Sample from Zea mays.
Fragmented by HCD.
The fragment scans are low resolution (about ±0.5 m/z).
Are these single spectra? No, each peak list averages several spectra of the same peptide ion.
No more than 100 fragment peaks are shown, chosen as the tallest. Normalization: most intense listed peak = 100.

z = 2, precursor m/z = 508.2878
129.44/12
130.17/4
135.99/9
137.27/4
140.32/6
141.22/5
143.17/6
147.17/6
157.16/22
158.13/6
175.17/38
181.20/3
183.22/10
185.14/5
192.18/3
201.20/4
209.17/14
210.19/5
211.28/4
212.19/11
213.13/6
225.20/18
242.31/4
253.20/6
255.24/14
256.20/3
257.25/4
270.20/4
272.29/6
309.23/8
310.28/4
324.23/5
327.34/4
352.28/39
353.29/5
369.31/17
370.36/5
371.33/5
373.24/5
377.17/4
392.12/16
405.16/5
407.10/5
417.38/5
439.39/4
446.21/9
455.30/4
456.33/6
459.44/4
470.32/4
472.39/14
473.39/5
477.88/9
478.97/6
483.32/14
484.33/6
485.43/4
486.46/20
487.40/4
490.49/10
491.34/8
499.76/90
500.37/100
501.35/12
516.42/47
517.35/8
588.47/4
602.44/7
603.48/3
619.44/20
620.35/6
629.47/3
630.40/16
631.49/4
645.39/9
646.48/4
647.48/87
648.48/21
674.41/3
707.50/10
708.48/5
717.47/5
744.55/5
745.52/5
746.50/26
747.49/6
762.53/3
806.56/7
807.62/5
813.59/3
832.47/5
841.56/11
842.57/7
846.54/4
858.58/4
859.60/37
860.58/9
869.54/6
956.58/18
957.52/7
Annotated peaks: 175.17 y1 +R; 272.29 y2 +P; 369.31 y3 +P; 516.42 y4 +F; 645.39 y5 +E; 746.50 y6 +T; 859.60 y7 +L; 270.20 b2 +RL; 371.33 b3 +T; 500.37 b4 +E; 647.48 b5 +F; 744.55 b6 +P; 841.56 b7 +P; 157.16 y1-H2O; 255.24 y2-NH3; 352.28 y3-NH3; 253.20 b2-NH3; 483.32 b4-NH3; 629.47 b5-H2O; 630.40 b5-NH3; 242.31 a2; 472.39 a4; 619.44 a5; 813.59 a7; 499.76 p-H2O++; 370.36 y3 isotope; 501.35 b4 isotope; 517.35 y4 isotope; 631.49 b5-NH3 isotope; 646.48 y5 isotope; 648.48 b5 isotope; 747.49 y6 isotope; 860.58 y7 isotope
Plausible peptides:
* RLTEFPPR - 99%
PTMs: none
Chemical formula: C46H74N14O12
Monoisotopic mass: 1014.5611 Da
Share of listed intensity explained: 62%